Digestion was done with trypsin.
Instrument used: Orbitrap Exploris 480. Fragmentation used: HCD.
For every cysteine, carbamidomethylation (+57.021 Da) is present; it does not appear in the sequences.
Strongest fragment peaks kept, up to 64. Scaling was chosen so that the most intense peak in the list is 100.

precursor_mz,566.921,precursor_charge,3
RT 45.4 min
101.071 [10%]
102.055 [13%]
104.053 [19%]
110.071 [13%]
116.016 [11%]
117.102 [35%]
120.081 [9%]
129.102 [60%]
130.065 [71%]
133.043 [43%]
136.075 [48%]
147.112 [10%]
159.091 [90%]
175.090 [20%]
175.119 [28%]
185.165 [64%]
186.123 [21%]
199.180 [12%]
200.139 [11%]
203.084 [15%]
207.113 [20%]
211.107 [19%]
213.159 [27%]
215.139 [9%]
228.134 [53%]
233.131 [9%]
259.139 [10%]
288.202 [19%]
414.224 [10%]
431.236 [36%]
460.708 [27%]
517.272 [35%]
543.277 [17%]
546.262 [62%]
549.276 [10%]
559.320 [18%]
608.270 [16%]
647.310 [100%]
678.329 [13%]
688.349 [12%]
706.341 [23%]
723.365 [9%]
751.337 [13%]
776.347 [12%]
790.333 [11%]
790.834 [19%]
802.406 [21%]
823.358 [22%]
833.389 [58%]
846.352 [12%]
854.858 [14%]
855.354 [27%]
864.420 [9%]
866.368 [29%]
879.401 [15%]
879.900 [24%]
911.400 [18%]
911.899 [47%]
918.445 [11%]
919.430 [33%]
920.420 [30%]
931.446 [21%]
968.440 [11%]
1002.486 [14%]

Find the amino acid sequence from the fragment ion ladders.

Precursor: m/z 566.921; charge: 3+; neutral mass: 1697.741 Da.

In the y series, reading runs from the C-terminus and begins at water plus a proton (19.018):
y1 175.119: +156.101 = R
y3 431.236: +256.117 = a mass that would fit Q + Q
y4 546.262: +115.026 = D
y5 647.310: +101.048 = T
y6 833.389: +186.079 = W
Last y -> MH+ (whole peptide): 865.36 = a gap, left open

The b series is read from the N-terminus and starts from a proton (1.007):
b2 186.123: +185.116 = possibly G + K
b(n) 543.277: +357.154 = a gap, left open
b(n) 706.341: +163.064 = Y
b(n) 866.368: +160.027 = C(+57.02)

Sequence with mass gaps: {185.116}{357.154}YCWTD{256.117}R.

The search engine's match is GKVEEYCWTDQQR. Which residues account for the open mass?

185.116: GK, 185.116 by calculation
357.154: VEE, 357.154 by calculation
256.117: QQ, 256.117 by calculation
The whole peptide comes to 1697.747 Da, against 1697.741 measured.

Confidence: confident, 99%
Annotated peaks: 101.07: imm. Q | 102.06: imm. E | 133.04: imm. C(cam) | 136.08: imm. Y | 159.09: imm. W | 175.12: y(1) | 186.12: b(2) | 431.24: y(3) | 543.28: b(5) | 546.26: y(4) | 647.31: y(5) | 706.34: b(6) | 833.39: y(6) | 866.37: b(7)
Looks chimeric with: MAENEGVDIR/2 at m/z 567.27, with 203.08: b(2) | 288.20: y(2) | 559.32: y(5) | 802.41: y(7) | 931.45: y(8) | 1002.49: y(9)